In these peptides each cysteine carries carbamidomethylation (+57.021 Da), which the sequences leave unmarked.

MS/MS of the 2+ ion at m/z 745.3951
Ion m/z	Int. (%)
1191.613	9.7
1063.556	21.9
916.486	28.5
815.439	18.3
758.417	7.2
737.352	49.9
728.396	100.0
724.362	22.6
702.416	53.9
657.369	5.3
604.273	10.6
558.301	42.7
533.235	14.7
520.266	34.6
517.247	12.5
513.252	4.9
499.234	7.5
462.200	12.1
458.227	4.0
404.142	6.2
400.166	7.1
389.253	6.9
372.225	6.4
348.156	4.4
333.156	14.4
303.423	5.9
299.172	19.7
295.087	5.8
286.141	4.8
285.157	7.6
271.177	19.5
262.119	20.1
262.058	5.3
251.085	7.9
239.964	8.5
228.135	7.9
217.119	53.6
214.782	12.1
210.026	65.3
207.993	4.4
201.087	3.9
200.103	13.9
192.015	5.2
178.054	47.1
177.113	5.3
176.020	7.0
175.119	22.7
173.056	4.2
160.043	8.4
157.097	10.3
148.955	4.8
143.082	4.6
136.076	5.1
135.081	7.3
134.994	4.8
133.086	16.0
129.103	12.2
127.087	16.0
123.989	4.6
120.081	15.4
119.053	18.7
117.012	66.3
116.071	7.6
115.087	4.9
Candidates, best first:
1. (carb)-VGVQFTGTVPGGATR (good)
Molecular formula: C64H104N20O21 | Explained intensity: 23% | Cleavages seen: 10 of 14 | From protein: Uncharacterized protein (NITINOP_1487, A0A0S4KTJ8) | Location: 3-17 | Observed mass: 1488.776 Da | Stretches of unproven order: P10-T14
Assignments: 115.087 a1; 120.081 imm. F; 143.082 b1; 175.119 y1; 200.103 b2; 271.177 a3; 285.157 int(GVQ); 299.172 b3; 558.301 y6; 657.369 y7; 758.417 y8; 815.439 y9; 916.486 y10; 1063.556 y11; 1191.613 y12

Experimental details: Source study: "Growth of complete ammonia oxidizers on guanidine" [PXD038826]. Species sampled: Candidatus Nitrospira inopinata. Digestion was done with trypsin. Instrument used: Q Exactive HF. Fragmentation used: HCD.